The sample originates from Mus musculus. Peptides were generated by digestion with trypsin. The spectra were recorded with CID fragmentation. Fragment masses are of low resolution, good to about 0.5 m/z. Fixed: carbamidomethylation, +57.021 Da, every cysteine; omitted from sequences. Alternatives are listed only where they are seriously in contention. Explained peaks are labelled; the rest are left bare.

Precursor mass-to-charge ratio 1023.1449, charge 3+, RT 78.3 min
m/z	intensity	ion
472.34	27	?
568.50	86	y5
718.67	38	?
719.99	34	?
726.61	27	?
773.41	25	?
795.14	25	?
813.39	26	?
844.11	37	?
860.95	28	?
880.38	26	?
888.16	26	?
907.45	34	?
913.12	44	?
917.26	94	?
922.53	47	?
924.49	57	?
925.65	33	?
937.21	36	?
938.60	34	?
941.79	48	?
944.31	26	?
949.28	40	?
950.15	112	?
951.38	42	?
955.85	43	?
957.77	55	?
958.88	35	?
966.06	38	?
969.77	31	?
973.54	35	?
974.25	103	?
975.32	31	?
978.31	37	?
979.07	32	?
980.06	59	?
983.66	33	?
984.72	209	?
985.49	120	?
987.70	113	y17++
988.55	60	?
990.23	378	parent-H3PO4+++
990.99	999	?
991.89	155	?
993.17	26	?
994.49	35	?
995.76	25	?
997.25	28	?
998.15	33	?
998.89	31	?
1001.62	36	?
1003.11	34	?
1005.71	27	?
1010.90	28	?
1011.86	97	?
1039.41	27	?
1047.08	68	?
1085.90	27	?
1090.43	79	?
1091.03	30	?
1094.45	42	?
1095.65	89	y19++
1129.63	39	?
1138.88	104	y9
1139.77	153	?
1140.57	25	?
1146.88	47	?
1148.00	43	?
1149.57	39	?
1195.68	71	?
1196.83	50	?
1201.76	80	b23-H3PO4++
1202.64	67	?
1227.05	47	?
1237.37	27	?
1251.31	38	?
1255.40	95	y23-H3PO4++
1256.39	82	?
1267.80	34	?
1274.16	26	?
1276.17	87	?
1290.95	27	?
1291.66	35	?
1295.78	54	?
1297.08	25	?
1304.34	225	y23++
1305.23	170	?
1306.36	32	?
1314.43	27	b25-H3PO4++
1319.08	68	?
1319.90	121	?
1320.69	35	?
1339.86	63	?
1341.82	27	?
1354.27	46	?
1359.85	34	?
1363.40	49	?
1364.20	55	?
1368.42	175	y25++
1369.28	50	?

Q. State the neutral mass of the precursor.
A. 3066.413 Da, where the mass equals 3 times (m/z − 1.00728).

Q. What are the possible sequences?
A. FGQGAGCLSTDTGEHLGLQFQQS(+79.97)PKPAR (very strong, 99%)

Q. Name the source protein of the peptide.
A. Cysteine and glycine-rich protein 3 (Csrp3, P50462), residues 73 to 100.

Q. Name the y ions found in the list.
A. y5, y9, y17, y19, y23 and y25.